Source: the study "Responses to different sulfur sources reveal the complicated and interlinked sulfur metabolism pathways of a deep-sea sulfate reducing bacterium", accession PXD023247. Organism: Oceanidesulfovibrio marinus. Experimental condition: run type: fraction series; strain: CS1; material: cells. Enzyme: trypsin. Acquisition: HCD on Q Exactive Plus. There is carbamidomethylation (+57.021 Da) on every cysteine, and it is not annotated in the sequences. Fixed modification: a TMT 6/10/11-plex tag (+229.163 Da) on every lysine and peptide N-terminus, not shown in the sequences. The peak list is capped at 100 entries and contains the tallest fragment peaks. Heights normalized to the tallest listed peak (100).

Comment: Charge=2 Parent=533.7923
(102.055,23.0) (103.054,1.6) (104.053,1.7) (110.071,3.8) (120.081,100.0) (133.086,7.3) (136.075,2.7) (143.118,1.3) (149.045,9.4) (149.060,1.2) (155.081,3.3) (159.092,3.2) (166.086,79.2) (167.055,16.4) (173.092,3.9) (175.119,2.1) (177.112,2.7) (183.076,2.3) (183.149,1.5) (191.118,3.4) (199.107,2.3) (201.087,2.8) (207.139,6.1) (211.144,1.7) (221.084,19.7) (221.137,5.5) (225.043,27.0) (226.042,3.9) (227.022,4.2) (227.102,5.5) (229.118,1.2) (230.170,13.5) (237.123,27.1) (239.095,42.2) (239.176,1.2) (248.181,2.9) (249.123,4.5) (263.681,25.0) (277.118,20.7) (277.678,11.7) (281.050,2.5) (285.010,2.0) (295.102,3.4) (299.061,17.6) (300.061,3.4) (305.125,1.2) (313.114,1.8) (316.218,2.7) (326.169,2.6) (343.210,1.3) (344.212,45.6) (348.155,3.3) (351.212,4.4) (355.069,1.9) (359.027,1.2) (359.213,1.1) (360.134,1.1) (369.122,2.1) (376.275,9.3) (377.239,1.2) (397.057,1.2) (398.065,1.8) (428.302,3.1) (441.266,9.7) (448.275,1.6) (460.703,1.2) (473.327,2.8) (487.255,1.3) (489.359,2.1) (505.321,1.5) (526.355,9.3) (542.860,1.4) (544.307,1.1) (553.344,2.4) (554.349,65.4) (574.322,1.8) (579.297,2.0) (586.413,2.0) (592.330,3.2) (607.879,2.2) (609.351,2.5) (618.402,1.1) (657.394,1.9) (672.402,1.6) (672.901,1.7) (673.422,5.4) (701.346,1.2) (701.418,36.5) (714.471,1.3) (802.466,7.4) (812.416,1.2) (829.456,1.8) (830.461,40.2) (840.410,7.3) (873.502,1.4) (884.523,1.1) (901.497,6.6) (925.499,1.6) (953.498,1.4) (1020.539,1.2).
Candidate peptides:
  NPLFEAF: 98%
Calculated monoisotopic mass: 1065.5698 Da
Error: +0.2 ppm
Explained intensity: 61%
Backbone bonds with an ion: 6 of 6
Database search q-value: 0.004
Protein's organism: Oceanidesulfovibrio marinus
Precursor neutral mass: 1065.570 Da
Peptide ends: one end was not made by the enzyme
Explained peaks: 102.055: immonium E | 120.081: immonium F | 166.086: y_1 | 173.092: EA-28 internal | 183.076: EA-18 internal | 183.149: PL-28 internal | 201.087: EA internal | 211.144: PL internal | 230.170: tag ion | 237.123: y_2 | 249.123: FE-28 internal | 277.118: FE internal | 316.218: a_1 | 344.212: b_1 | 348.155: y_3-18 | 441.266: b_2 | 487.255: PLFE internal | 526.355: a_3 | 554.349: b_3 | 673.422: a_4 | 701.418: b_4 | 802.466: a_5 | 830.461: b_5 | 873.502: a_6 | 901.497: b_6